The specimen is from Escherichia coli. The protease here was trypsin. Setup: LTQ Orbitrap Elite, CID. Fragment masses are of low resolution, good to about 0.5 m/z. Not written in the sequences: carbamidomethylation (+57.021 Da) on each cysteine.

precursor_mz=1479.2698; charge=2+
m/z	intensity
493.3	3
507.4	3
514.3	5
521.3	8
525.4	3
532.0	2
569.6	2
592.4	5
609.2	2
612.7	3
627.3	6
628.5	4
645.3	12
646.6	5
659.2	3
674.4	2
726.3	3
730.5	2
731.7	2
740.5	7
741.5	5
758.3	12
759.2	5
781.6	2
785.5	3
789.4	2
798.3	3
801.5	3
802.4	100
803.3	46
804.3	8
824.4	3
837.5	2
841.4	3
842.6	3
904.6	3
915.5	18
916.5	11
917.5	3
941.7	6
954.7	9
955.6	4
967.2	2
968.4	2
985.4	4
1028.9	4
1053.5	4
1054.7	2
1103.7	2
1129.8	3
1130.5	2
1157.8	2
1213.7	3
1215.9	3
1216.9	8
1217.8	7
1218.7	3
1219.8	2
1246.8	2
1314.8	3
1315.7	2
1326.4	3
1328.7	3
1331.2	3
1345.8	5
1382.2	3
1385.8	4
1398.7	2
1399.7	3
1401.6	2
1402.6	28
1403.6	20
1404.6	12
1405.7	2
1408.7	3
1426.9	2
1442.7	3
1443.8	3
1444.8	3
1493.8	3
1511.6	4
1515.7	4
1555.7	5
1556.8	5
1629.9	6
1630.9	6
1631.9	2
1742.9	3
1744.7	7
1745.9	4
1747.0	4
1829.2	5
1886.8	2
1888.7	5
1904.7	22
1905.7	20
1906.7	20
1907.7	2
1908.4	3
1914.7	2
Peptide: ISESEVIPVVCDNIGESTLIPLATWSK, probability 0.99
Modifications: only the fixed ones
Molecular formula: C131H213N31O44S
Precursor mass error: +5.0 ppm
Share of listed intensity explained: 63%
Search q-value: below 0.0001
Source protein: Uncharacterized protein YrbL (yrbL, P64610)
Protein's organism: Escherichia coli
Precursor neutral mass: 2956.525 Da
Peak annotations: y4 at 521.3 | y5 at 592.4 | y7 at 802.4 | y8 at 915.5 | y11 at 1216.9 | y12 at 1345.8 | y13 at 1402.6 | y14 at 1515.7 | y15 at 1629.9 | y16 at 1744.7 | y17 at 1904.7 | b6 at 645.3 | b7 at 758.3 | b9 at 954.7 | b10 at 1053.5 | b11 at 1213.7 | b13 at 1442.7 | b14 at 1555.7 | b6-H2O at 627.3 | b7-H2O at 740.5 | b7 13C at 759.2 | y7 13C at 803.3 | y8 13C at 916.5 | b9 13C at 955.6 | b10 13C at 1054.7 | y11 13C at 1217.8 | y13 13C at 1403.6 | b14 13C at 1556.8 | y15 13C at 1630.9 | y16 13C at 1745.9 | y17 13C at 1905.7